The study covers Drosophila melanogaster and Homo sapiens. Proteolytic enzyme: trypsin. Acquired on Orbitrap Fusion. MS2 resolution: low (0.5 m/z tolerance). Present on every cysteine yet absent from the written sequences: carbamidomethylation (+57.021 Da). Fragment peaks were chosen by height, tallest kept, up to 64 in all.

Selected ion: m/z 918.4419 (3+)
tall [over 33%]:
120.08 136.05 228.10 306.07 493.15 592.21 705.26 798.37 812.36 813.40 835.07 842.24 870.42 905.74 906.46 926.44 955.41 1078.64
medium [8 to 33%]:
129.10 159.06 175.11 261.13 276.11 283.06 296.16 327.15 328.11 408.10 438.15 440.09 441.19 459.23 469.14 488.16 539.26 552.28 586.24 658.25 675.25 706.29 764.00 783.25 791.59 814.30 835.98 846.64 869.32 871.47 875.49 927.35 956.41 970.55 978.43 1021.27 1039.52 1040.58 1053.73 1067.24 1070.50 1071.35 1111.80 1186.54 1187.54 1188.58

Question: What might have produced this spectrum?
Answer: {"SAFYEDTEAASGIDLLDLHIVGTCR": "near certain, 99%"}

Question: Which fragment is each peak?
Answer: 120.08 (Imm-F) | 136.05 (Imm-Y) | 159.06 (b2) | 175.11 (y1) | 306.07 (b3) | 469.14 (b4) | 493.15 (y4) | 592.21 (y5) | 705.26 (y6) | 791.59 (y14²⁺) | 835.07 (y15²⁺) | 842.24 (y7 or b16²⁺) | 870.42 (y16²⁺) | 906.46 (y17²⁺) | 955.41 (y8) | 970.55 (y18²⁺) | 1021.27 (y19²⁺) | 1070.50 (y9) | 1071.35 (y9 isotope) | 1078.64 (y20²⁺)

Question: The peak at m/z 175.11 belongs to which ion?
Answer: Identity of m/z 175.11: y1 - the last residue (R), charge 1+.

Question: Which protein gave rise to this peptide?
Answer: LD18192p (B3DNL8, Drosophila melanogaster), residues 685 to 709; it is shared, with other genes numbering 1.

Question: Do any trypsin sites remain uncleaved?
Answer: No.

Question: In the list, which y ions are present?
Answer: y1, y4, y5, y6, y8, y9, y14, y15, y16, y17, y18, y19 and y20.